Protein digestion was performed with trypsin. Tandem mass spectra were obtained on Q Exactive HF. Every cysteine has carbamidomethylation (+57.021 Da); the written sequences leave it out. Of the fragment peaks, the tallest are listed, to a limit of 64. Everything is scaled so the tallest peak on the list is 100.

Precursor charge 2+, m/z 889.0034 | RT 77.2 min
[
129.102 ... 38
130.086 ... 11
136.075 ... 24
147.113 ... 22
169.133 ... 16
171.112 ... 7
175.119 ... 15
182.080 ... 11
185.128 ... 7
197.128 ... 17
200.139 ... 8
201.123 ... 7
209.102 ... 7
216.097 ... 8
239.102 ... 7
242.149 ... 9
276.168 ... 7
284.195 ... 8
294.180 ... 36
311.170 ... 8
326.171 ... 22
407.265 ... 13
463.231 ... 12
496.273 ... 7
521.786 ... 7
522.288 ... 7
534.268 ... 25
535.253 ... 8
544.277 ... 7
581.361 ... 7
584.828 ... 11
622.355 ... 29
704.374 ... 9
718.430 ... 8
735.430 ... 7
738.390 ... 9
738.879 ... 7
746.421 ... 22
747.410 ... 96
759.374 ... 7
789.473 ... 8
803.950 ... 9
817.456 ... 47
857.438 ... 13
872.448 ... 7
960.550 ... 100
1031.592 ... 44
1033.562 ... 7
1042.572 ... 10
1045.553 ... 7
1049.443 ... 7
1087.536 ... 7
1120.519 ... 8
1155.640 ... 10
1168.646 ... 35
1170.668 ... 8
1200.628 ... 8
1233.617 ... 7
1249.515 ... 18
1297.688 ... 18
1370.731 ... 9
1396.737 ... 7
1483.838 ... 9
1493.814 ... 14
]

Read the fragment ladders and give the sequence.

The uncharged mass of the precursor at m/z 889.0034 (2+) is 1775.992 Da.

y series, C-terminal end first, starting from the mass of water plus a proton (19.018):
y1 147.113: +128.095 = K
y2 294.180: +147.067 = F
y3 407.265: +113.085 = L/I
y5 622.355: +215.090 = possibly N + T, or Q + S (order not shown)
y6 735.430: +113.075 = L/I
y8 960.550: +225.120 = possibly P + Q (order not shown)
y9 1031.592: +71.042 = A
y10 1168.646: +137.054 = H
y11 1297.688: +129.042 = E
y12 1396.737: +99.049 = V
From the last y ion to the intact peptide (MH+): 380.26 = a stretch of undetermined residues

b series read N-terminus first; origin at a proton (1.007):
b2 171.112: +170.105 = possibly A + V, or G + L/I (order not shown)
b3 284.195: +113.083 = L/I
b? 746.421: +462.226 = a stretch of undetermined residues
b? 817.456: +71.035 = A
b? 1042.572: +225.116 = possibly P + Q (order not shown)
b? 1155.640: +113.068 = L/I
b? 1370.731: +215.091 = possibly N + T, or Q + S (order not shown)
Delta mass, final b ion to full peptide (MH+ minus water): 388.26 = a stretch of undetermined residues

Between the cleavages of b 284.195 and y 1396.737, by the precursor mass: 97.07 = P

Reading, N- to C-terminus: (170.105 Da)LPVEHA(225.116 Da)L(215.091 Da)LFK (unresolved stretches are given as masses). Leu and Ile weigh the same, so both are written L.

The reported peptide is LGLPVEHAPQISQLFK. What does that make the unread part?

Gap 170.105 -> LG (170.106)
Gap 225.116 -> PQ (225.111)
Gap 215.091 -> SQ (215.091)
Its calculated mass is 1775.993 Da, and the precursor gives 1775.992.

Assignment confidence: 0.99
Annotation: 129.102 -> y1-18 | 130.086 -> y1-17 | 147.113 -> y1 | 169.133 -> int(PV-28) | 171.112 -> b2 | 197.128 -> int(PV) | 201.123 -> int(IS) | 209.102 -> int(HA) | 216.097 -> int(SQ) | 242.149 -> int(QI) | 276.168 -> y2-18 | 284.195 -> b3 | 294.180 -> y2 | 326.171 -> int(PVE) | 407.265 -> y3 | 463.231 -> int(PVEH) | 521.786 -> b10^2 | 522.288 -> b10^2 13C | 534.268 -> int(PVEHA) | 584.828 -> y10^2 | 622.355 -> y5 | 735.430 -> y6 | 746.421 -> b7 | 747.410 -> y13^2 | 803.950 -> y14^2 | 817.456 -> b8 | 960.550 -> y8 | 1031.592 -> y9 | 1042.572 -> b10 | 1155.640 -> b11 | 1168.646 -> y10 | 1297.688 -> y11 | 1370.731 -> b13 | 1396.737 -> y12 | 1483.838 -> b14 | 1493.814 -> y13